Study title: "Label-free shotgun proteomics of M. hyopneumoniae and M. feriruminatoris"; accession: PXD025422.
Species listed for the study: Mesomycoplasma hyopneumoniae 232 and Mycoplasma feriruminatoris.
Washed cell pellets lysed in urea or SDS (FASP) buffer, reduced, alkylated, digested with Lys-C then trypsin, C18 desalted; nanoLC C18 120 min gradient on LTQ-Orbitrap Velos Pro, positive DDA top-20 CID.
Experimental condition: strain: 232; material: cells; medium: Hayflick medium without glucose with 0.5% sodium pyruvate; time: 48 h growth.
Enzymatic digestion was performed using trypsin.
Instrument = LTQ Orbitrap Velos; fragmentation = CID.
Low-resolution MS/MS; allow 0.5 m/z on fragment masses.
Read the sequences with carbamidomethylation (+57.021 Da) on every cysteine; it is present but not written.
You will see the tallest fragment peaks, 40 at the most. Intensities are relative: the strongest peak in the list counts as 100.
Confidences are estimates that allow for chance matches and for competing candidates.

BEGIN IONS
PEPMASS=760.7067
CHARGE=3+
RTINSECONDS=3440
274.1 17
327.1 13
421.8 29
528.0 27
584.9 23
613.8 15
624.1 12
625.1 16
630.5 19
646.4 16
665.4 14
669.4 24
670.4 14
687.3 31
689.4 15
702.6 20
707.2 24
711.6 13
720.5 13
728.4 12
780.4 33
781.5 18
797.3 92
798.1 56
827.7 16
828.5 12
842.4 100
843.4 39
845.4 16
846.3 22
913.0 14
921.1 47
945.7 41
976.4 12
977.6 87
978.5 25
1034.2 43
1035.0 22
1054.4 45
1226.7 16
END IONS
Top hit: TTTSPAQSPIQNPDPN[Deamidated]QIDVR, 0.80; TTTSPAQSPIQNPDPNQ[Deamidated]IDVR, 0.10
These differ only in where the modification sits.
Organism: Mesomycoplasma hyopneumoniae
Annotation (best match): y2 274.1, y7++ 421.8, y9++ 528.0, y10++ 584.9, b12++ 613.8, y5 630.5, b7-H2O 669.4, b7 687.3, y6-NH3 728.4, y14++ 797.3, y7 842.4, y7 13C 843.4, y17++ 945.7, y9 1054.4, b12 1226.7